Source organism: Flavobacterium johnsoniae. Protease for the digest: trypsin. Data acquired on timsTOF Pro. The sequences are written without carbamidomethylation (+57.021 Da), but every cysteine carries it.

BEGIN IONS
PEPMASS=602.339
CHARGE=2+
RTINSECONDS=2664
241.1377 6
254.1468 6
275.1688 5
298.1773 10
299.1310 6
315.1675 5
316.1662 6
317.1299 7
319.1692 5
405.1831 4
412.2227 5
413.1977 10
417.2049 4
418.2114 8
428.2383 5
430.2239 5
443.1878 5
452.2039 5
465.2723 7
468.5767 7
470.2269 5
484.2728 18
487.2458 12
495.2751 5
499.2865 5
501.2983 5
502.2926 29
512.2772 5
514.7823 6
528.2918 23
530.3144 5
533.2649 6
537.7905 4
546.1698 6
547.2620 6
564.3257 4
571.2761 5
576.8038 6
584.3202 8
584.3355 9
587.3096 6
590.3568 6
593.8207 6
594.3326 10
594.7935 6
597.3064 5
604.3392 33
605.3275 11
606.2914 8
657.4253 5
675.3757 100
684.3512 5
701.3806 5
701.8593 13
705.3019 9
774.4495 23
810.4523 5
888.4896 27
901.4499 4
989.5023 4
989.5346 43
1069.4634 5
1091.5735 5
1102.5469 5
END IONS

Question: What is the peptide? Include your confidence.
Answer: ITTNVATALSGR
Probability: 99%
Next best: none

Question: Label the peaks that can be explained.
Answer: 298.1773 -> b3-H2O | 315.1675 -> TNV internal | 319.1692 -> y3 | 412.2227 -> b4-H2O | 413.1977 -> b4-NH3 | 430.2239 -> b4 | 495.2751 -> y10^2+ | 512.2772 -> b5-NH3 | 587.3096 -> y6-NH3 | 593.8207 -> p-NH3^2+ | 604.3392 -> y6 | 675.3757 -> y7 | 684.3512 -> b7-NH3 | 701.3806 -> b7 | 774.4495 -> y8 | 888.4896 -> y9 | 989.5346 -> y10

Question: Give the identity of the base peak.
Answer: m/z 675.3757 represents y7, namely the last 7 residues (ATALSGR), charge 1+.

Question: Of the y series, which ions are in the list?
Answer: y3, y6, y7, y8, y9 and y10.

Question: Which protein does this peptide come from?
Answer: TonB-linked outer membrane protein, SusC/RagA family (SAMN05444388_10231, A0A1M5IDF3), residues 128 to 139.